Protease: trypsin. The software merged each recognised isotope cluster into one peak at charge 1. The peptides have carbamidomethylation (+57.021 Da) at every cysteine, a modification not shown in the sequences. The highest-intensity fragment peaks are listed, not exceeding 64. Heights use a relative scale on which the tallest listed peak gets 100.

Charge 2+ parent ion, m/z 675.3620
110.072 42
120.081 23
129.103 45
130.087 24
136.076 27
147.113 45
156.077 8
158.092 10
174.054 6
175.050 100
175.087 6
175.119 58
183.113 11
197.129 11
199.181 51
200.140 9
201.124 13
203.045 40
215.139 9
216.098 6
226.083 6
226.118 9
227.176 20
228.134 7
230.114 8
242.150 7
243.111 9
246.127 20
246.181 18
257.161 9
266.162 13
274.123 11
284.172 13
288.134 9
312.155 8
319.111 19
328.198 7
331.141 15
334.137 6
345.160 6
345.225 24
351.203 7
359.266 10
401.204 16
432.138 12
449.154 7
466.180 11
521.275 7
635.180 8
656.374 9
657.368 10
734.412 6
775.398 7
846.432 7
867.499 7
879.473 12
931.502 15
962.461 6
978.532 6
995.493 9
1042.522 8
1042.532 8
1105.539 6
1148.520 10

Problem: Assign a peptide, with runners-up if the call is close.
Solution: LLQNM(ox)DM(ox)ILVK (prob. 0.99)

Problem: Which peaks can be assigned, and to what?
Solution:
mz,ion
129.103,y1-H2O
130.087,y1-NH3
147.113,y1
199.181,a2
227.176,b2
246.181,y2
359.266,y3
734.412,y6
995.493,y8
1105.539,y9-H2O

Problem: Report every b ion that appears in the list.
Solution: b2.

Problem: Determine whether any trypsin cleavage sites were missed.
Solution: There are none.